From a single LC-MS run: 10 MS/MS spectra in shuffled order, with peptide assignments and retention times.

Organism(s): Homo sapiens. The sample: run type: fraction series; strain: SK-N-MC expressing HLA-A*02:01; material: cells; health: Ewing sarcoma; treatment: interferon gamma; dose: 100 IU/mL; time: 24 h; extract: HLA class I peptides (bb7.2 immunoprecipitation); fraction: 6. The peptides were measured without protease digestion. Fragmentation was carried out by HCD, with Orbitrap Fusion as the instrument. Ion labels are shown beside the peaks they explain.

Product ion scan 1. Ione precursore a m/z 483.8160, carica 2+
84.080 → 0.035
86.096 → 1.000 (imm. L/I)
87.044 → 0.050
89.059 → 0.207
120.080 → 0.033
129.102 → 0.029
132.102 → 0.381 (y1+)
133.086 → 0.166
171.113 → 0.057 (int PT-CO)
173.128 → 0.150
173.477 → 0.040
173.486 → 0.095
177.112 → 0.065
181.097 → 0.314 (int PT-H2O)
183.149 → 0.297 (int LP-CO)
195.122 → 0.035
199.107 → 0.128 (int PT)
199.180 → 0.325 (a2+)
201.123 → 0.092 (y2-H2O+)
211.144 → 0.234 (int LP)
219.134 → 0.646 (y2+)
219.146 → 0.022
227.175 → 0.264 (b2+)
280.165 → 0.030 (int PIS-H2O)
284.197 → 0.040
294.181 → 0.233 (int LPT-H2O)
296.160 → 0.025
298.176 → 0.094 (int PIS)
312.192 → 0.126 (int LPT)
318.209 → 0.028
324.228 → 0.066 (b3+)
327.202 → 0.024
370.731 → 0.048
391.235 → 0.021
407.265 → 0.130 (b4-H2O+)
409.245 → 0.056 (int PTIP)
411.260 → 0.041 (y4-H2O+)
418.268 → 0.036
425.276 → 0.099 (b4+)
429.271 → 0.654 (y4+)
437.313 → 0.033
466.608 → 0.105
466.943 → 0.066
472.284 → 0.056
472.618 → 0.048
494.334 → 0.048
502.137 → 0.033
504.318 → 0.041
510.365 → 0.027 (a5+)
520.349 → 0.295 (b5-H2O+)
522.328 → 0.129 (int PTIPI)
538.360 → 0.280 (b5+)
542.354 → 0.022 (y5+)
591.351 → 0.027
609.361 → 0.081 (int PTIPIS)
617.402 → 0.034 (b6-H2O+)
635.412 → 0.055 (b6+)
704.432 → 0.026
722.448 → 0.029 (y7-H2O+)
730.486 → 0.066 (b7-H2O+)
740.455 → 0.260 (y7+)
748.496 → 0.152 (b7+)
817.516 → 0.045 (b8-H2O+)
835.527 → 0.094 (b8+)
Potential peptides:
  ILPTIPISL [99%]
RT (min): 108.0

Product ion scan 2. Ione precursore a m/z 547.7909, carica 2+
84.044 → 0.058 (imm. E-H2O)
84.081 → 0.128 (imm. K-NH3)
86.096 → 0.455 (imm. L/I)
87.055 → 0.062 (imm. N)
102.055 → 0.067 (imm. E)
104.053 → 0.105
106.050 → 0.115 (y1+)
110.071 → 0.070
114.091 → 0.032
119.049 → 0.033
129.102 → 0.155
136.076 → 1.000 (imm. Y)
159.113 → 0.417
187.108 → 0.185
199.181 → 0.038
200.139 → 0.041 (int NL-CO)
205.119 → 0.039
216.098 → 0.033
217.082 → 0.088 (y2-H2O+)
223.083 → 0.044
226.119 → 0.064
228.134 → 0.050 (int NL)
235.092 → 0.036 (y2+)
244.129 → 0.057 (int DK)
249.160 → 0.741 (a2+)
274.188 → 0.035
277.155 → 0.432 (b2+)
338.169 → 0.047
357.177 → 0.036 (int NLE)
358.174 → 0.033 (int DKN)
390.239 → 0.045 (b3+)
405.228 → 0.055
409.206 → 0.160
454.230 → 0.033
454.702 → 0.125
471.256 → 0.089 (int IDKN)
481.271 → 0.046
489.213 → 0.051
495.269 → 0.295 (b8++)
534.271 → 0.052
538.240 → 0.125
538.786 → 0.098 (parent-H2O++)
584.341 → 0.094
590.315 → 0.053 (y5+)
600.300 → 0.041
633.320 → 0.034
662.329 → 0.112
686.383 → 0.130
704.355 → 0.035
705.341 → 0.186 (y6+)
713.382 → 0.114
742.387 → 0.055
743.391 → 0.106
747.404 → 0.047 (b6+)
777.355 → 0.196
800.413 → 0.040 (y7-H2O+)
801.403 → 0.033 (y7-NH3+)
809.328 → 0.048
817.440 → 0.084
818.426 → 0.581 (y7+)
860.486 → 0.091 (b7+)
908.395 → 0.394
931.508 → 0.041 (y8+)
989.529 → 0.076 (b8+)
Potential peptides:
  YLIDKNLES [99%]
Likely interfering peptide: SVMDQEMRV, 2+, precursor 547.75. Ions: b2+ 187.108 | y2+ 274.188 | y3+ 405.228 | y4+ 534.271 | y5+ 662.329 | y6+ 777.355 | y7+ 908.395
RT (min): 51.3

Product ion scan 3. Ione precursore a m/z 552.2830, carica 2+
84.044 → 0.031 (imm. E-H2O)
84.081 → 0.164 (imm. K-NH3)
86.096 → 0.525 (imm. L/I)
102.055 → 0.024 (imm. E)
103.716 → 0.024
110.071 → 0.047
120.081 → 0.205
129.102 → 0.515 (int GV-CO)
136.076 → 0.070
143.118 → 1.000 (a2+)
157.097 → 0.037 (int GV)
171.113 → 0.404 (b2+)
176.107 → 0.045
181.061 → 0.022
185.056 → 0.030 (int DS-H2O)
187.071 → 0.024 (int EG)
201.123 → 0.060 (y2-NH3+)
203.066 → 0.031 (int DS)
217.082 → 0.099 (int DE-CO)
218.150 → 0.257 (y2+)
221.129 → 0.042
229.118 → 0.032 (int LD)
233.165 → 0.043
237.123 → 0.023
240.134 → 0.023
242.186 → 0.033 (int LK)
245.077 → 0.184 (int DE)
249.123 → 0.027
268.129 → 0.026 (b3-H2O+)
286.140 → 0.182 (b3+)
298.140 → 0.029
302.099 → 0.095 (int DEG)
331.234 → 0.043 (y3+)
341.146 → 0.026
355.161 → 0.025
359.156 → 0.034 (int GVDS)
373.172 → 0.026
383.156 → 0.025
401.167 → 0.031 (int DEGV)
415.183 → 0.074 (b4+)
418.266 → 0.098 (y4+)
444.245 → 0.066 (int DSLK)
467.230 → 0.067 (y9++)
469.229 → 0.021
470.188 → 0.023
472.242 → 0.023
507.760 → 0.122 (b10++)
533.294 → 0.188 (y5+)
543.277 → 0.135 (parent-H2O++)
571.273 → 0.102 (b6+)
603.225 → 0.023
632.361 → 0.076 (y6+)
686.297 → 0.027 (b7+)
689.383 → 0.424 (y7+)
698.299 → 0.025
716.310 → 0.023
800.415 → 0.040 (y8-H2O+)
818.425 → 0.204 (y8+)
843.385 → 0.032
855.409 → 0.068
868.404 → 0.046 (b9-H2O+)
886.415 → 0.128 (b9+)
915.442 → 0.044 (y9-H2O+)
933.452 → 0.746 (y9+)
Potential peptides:
  GLDEGVDSLKA [99%]
RT (min): 50.5

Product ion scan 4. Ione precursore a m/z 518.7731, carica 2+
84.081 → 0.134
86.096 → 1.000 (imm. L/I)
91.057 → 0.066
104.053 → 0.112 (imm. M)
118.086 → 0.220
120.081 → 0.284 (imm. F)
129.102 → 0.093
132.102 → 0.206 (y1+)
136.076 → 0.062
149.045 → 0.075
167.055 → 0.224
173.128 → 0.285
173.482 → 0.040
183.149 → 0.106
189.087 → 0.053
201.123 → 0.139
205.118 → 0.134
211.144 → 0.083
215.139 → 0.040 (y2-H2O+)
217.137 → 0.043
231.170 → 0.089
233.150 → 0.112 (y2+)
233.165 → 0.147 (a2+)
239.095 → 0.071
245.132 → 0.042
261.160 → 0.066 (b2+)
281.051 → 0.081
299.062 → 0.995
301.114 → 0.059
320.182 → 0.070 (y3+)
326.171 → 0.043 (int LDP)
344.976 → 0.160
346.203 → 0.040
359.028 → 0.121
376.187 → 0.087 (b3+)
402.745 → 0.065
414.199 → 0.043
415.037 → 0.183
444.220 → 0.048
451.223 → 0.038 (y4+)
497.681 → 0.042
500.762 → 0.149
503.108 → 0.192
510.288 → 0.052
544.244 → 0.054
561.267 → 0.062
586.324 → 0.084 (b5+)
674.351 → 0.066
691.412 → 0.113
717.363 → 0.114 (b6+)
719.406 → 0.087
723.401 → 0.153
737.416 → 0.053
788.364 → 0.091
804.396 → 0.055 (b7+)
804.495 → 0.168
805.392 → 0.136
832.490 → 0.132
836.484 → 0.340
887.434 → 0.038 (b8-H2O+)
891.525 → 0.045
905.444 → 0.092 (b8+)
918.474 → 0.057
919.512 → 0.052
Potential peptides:
  FLDPIMSTL [99%]
RT (min): 107.0

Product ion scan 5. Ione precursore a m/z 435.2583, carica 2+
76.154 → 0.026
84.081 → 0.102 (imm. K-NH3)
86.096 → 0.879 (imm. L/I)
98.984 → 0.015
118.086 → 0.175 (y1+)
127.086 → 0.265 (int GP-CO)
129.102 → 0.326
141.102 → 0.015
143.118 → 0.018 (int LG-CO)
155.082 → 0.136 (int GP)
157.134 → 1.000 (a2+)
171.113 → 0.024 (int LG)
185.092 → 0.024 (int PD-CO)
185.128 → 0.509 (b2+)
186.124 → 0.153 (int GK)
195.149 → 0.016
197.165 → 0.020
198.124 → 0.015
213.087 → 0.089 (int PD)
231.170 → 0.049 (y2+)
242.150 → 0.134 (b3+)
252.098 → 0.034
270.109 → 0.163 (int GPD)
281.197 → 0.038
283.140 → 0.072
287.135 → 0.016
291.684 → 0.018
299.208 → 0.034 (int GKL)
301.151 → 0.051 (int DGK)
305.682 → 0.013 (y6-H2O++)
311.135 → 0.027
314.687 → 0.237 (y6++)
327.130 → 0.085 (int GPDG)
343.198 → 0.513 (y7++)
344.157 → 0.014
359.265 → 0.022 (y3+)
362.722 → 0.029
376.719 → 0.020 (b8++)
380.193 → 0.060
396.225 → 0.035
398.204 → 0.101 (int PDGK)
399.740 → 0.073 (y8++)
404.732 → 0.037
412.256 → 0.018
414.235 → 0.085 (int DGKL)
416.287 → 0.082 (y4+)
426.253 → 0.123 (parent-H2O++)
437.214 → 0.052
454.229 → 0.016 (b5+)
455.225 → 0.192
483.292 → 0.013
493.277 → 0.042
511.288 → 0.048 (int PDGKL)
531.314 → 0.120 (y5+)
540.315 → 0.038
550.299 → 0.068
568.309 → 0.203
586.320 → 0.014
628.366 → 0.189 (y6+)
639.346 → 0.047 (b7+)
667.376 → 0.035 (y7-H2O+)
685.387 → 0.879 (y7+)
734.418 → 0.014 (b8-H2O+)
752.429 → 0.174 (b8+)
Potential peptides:
  ALGPDGKLV [99%]
RT (min): 46.7

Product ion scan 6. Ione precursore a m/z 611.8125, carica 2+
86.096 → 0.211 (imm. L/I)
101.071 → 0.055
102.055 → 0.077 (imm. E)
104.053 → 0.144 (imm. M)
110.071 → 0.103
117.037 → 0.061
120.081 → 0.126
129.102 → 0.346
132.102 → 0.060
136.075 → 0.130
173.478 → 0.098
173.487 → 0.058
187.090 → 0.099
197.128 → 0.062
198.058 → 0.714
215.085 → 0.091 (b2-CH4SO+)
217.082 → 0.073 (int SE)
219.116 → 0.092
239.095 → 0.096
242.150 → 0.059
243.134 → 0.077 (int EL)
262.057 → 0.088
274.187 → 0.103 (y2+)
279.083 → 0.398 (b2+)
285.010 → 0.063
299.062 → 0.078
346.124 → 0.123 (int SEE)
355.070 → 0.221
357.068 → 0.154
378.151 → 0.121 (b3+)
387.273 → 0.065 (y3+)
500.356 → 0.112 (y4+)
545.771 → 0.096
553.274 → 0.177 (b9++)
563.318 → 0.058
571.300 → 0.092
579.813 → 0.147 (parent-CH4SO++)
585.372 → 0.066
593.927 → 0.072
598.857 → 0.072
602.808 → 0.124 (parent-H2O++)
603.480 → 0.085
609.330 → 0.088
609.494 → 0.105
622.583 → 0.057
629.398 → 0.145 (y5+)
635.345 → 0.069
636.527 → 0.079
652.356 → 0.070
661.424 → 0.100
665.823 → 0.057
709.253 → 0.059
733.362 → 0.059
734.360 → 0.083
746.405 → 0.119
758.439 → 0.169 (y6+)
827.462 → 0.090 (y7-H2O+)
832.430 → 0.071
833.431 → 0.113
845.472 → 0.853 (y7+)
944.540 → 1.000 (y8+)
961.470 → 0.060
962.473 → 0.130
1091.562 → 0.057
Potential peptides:
  MM[Oxidation]VSEELIRV [85%]
  M[Oxidation]MVSEELIRV [15%]
Same sequence; the site is what is uncertain.
RT (min): 69.2

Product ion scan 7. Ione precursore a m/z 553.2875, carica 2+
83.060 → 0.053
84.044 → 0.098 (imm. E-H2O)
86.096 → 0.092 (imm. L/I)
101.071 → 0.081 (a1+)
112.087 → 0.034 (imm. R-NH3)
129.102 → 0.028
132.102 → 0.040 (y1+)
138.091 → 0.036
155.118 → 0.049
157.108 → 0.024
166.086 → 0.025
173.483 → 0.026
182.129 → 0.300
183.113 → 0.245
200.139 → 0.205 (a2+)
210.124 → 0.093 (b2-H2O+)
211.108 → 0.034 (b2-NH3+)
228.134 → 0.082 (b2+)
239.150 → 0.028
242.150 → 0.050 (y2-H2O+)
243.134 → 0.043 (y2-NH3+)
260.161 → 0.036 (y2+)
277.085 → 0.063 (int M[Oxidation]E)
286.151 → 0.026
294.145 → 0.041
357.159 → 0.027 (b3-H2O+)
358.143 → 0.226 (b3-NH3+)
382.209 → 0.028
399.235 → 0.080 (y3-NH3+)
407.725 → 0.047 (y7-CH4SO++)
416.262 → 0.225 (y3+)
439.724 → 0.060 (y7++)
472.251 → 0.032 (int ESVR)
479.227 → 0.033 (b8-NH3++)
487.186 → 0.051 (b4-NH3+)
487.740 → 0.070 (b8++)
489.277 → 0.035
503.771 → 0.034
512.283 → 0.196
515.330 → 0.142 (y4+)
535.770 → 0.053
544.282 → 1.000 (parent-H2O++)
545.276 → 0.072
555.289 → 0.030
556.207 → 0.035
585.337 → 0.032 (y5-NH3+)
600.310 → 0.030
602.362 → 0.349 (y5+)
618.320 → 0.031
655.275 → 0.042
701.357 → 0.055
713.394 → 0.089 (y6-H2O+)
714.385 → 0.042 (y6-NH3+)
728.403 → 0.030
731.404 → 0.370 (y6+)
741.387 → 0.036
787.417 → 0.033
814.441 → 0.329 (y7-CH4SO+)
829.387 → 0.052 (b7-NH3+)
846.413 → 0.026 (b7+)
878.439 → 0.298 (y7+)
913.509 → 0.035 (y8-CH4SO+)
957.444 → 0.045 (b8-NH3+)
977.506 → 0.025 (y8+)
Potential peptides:
  QVM[Oxidation]ESVRQL [99%]
RT (min): 34.5

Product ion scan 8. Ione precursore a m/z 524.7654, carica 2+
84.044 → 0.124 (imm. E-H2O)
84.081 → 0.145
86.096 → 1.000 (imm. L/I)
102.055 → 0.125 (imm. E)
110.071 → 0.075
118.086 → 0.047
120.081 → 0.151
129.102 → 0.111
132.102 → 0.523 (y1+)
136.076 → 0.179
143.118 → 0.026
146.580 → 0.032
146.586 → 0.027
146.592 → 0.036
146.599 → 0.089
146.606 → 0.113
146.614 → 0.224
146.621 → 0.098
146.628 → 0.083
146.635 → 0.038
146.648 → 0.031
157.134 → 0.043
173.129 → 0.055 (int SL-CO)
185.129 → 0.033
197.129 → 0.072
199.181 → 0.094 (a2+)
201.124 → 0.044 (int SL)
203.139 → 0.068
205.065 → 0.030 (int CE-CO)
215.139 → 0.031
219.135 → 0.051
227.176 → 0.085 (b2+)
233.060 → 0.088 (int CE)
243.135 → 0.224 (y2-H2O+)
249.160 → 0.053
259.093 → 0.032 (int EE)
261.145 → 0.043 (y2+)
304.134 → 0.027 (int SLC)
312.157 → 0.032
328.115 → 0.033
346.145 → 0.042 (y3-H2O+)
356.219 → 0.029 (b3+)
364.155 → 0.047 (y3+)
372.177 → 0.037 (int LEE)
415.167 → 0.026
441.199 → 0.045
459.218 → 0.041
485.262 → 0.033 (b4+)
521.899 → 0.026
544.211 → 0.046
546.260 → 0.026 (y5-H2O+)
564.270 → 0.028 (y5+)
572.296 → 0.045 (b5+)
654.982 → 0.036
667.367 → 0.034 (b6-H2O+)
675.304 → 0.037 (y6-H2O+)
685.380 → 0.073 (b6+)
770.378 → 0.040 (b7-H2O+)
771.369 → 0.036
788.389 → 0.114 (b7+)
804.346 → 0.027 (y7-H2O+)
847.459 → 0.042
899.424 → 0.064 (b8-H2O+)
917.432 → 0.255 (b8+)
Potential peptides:
  ILEESLCEL [99%]
RT (min): 90.9

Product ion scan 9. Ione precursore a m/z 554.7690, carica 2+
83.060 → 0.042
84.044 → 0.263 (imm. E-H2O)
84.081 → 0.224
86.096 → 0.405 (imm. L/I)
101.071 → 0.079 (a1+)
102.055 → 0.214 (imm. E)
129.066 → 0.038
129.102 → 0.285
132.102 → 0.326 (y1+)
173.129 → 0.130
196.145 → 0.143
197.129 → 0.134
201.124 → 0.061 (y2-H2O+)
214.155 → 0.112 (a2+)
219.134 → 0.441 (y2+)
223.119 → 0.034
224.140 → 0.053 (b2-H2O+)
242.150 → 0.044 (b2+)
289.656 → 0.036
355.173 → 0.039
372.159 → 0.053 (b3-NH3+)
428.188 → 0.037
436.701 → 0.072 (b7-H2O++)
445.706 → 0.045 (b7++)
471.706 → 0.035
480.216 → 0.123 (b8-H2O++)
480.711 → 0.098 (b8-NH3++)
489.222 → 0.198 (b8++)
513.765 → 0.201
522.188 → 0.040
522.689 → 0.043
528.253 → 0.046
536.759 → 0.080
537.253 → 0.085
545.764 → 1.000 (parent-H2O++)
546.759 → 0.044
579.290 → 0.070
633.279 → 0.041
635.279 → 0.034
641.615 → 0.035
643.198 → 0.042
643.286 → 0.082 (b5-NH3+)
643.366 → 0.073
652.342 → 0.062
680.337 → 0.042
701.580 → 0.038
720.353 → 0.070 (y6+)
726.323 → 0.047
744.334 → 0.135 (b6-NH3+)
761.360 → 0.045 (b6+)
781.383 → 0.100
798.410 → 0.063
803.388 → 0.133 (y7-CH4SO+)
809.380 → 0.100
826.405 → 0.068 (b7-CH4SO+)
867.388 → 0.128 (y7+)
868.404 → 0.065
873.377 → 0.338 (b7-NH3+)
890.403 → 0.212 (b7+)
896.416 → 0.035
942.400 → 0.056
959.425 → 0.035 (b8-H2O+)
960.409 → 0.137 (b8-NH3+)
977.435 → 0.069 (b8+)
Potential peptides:
  QLM[Oxidation]RDTESL [99%]
RT (min): 32.5

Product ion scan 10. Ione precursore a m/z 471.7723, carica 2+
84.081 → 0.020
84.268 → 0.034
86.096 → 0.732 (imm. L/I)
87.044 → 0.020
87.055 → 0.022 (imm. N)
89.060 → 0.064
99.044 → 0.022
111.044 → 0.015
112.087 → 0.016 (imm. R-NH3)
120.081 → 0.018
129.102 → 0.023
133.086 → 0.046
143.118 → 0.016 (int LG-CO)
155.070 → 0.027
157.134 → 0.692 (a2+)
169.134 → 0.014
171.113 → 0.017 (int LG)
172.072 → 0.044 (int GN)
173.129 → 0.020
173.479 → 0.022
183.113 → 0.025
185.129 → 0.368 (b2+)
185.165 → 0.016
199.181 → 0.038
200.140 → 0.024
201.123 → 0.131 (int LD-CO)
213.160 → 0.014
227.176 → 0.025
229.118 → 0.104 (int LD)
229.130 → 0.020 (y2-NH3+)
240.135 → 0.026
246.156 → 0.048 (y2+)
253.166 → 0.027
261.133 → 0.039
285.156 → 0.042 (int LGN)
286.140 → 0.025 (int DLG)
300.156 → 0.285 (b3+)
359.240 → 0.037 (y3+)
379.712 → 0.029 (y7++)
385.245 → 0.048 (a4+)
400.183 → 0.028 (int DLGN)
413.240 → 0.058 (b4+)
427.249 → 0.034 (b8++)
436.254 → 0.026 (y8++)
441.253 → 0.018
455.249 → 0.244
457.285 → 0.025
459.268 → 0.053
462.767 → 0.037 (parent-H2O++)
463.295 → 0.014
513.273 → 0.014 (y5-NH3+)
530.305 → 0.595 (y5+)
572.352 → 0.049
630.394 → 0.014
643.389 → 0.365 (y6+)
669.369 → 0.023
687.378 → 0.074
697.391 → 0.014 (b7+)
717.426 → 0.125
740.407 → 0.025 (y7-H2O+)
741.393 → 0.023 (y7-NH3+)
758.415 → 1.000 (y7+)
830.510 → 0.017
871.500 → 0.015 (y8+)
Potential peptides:
  ALDLGNIRA [99%]
RT (min): 59.2